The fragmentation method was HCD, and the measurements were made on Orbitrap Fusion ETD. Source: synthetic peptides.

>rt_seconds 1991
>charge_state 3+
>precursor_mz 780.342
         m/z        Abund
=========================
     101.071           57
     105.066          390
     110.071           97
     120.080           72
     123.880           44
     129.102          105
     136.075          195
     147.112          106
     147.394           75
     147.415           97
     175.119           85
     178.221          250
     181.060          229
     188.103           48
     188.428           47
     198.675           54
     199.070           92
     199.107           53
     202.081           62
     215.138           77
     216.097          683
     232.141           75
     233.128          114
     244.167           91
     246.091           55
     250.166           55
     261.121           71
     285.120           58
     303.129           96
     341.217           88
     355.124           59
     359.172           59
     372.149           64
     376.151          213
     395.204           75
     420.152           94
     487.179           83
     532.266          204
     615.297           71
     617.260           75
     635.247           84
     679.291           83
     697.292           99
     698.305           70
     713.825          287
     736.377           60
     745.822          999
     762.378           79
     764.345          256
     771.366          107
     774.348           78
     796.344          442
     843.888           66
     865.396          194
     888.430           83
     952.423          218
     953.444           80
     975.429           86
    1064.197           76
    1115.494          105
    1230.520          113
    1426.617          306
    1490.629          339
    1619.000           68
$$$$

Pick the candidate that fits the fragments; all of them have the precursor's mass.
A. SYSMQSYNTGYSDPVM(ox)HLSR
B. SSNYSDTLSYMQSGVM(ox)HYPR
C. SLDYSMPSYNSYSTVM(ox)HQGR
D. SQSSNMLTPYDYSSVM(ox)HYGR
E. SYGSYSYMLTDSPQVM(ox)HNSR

Choose D, SQSSNMLTPYDYSSVM(ox)HYGR.

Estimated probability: 99%
Interpreted peaks: 101.071 -> imm(Q) | 110.071 -> imm(H) | 136.075 -> imm(Y) | 175.119 -> y1 | 188.103 -> a2 | 199.070 -> b2-NH3 | 199.107 -> internal-TP | 202.081 -> internal-SN | 215.138 -> internal-LT | 216.097 -> b2 | 232.141 -> y2 | 233.128 -> internal-PY-CO | 246.091 -> internal-NM | 261.121 -> internal-PY | 285.120 -> b3-H2O | 303.129 -> b3 | 359.172 -> internal-NML | 372.149 -> b4-H2O | 376.151 -> internal-PYD | 395.204 -> y3 | 420.152 -> internal-SSNM | 487.179 -> b5-NH3 | 532.266 -> y4 | 615.297 -> y5-CH4SO | 635.247 -> b6 | 679.291 -> y5 | 697.292 -> y11++ | 713.825 -> y12-CH4SO++ | 745.822 -> y12++ | 764.345 -> y13-CH4SO++ | 774.348 -> p-H2O+++ | 796.344 -> y13++ | 843.888 -> y14-H2O++ | 865.396 -> y7 | 888.430 -> y8-CH4SO | 952.423 -> y8 | 975.429 -> y16++ | 1115.494 -> y9 | 1230.520 -> y10 | 1490.629 -> y12